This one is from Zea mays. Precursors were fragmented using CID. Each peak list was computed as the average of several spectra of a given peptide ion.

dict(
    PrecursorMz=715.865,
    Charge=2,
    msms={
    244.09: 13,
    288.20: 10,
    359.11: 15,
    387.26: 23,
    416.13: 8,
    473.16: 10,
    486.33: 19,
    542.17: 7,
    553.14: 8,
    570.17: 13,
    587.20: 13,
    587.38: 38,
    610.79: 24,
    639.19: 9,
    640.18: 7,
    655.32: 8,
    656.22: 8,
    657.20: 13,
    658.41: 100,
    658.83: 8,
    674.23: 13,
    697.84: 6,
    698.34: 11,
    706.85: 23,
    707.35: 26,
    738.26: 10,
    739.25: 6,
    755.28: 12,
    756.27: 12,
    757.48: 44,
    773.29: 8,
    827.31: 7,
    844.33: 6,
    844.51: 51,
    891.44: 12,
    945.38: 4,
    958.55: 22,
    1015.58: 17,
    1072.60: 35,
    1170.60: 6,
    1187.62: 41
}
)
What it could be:
* NEDGGNSVATVVLR | 99%
Formula: C58H99N19O23
Cleavages seen: 12 of 13
Order taken from the database: L13-R14
Identified fragments:
244.09 b2
288.20 y2
359.11 b3
387.26 y3
416.13 b4
473.16 b5
486.33 y4
570.17 b6-NH3
587.20 b6
587.38 y5
656.22 b7-H2O
657.20 b7-NH3
658.41 y6
658.83 y13 2+
674.23 b7
706.85 p-H2O 2+
707.35 p-NH3 2+
755.28 b8-H2O
756.27 b8-NH3
757.48 y7
773.29 b8
827.31 b9-NH3
844.33 b9
844.51 y8
945.38 b10
958.55 y9
1015.58 y10
1072.60 y11
1170.60 y12-NH3
1187.62 y12